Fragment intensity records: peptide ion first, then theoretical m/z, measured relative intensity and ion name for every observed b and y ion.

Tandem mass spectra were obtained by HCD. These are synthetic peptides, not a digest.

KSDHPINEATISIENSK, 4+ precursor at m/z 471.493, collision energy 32
147.113 (25) y1+ / 216.134 (6) b2+ / 234.145 (18) y2+ / 283.140 (2) b5++
295.661 (4) y5++ / 331.161 (9) b3+ / 339.177 (3) y6++ / 348.188 (25) y3+
365.181 (3) b10+++ / 395.719 (2) y7++ / 396.704 (14) b7++ / 461.225 (64) b8++
468.220 (26) b4+ / 477.230 (60) y4+ / 496.743 (51) b9++ / 518.270 (2) y14+++
547.267 (34) b10++ / 590.314 (37) y5+ / 603.304 (2) y11++ / 603.809 (3) b11++
647.325 (4) b12++ / 677.346 (100) y6+ / 678.357 (45) b6+ / 790.430 (9) y7+
792.400 (5) b7+ / 891.478 (3) y8+ / 921.442 (7) b8+ / 992.480 (8) b9+
1093.527 (4) b10+

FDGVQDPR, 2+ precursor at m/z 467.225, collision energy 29
175.119 (5) y1+ / 258.132 (1) y4++ / 263.103 (13) b2+ / 272.172 (100) y2+
320.124 (14) b3+ / 387.199 (2) y3+ / 419.193 (2) b4+ / 515.257 (13) y4+
614.326 (2) y5+ / 662.278 (2) b6+ / 671.347 (27) y6+ / 786.374 (16) y7+

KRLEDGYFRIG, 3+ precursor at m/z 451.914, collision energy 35
189.123 (20) y2+ / 246.650 (4) y4++ / 264.169 (3) b4++ / 285.203 (3) b2+
321.682 (4) b5++ / 345.224 (24) y3+ / 350.193 (2) b6++ / 492.293 (100) y4+
527.330 (11) b4+ / 583.309 (4) b9++ / 613.320 (10) y10++ / 642.357 (9) b5+
655.356 (20) y5+ / 699.378 (9) b6+ / 712.378 (23) y6+ / 827.405 (7) y7+
862.442 (2) b7+

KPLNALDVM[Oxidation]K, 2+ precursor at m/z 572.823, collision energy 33
147.113 (53) y1+ / 226.155 (36) b2+ / 294.148 (60) y2+ / 339.239 (19) b3+
376.719 (9) b7++ / 393.217 (72) y3+ / 426.253 (5) b8++ / 453.282 (4) b4+
460.250 (1) y8++ / 499.771 (6) b9++ / 508.244 (21) y4+ / 508.776 (83) y9++
524.319 (11) b5+ / 621.328 (19) y5+ / 637.403 (16) b6+ / 692.365 (19) y6+
752.430 (100) b7+ / 806.408 (57) y7+ / 851.499 (68) b8+ / 919.492 (41) y8+
998.534 (28) b9+ / 1016.544 (90) y9+

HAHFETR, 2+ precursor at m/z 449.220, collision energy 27
175.119 (25) y1+ / 209.103 (77) b2+ / 276.167 (28) y2+ / 345.172 (25) y5++
346.162 (5) b3+ / 380.690 (21) y6++ / 405.209 (5) y3+ / 552.278 (25) y4+
622.273 (9) b5+ / 689.337 (100) y5+

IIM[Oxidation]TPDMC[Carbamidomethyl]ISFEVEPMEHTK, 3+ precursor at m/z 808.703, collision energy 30
147.113 (20) y1+ / 227.175 (33) b2+ / 248.160 (7) y2+ / 371.681 (16) y6++
374.211 (23) b3+ / 385.219 (29) y3+ / 514.262 (6) y4+ / 645.302 (5) y5+
687.338 (5) b6+ / 742.355 (100) y6+ / 871.398 (25) y7+ / 970.466 (37) y8+
975.426 (7) y16++ / 978.409 (8) b8+ / 1099.467 (24) y18++ / 1099.509 (24) y9+
1246.577 (17) y10+ / 1333.609 (35) y11+

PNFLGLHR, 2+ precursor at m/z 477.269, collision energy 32
175.119 (100) y1+ / 212.103 (26) b2+ / 371.722 (29) y6++ / 428.743 (9) y7++
482.283 (32) y4+ / 595.367 (26) y5+ / 742.436 (29) y6+ / 779.420 (32) b7+
856.479 (22) y7+

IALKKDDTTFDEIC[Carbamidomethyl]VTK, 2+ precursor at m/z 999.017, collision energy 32
147.113 (32) y1+ / 185.128 (99) b2+ / 248.160 (62) y2+ / 347.229 (24) y3+
507.260 (100) y4+ / 620.344 (30) y5+ / 689.348 (25) b12++ / 749.386 (33) y6+
786.367 (30) y13++ / 850.414 (64) y14++ / 906.956 (45) y15++ / 942.475 (26) y16++
1112.529 (30) y9+ / 1377.690 (34) b12+ / 1443.631 (69) y12+ / 1490.774 (24) b13+
1571.726 (62) y13+

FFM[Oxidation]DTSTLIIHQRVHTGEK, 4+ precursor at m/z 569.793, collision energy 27
147.113 (32) y1+ / 295.144 (30) b2+ / 333.177 (10) y3+ / 402.223 (17) y10+++
439.918 (17) y11+++ / 442.180 (11) b3+ / 477.612 (13) y12+++ / 477.759 (13) y8++
546.289 (53) y9++ / 573.988 (16) y15+++ / 602.831 (68) y10++ / 612.331 (21) y16+++
659.373 (100) y11++ / 661.342 (67) y17+++ / 710.365 (40) y18+++ / 710.686 (53) b18+++
715.915 (29) y12++ / 860.479 (17) y15++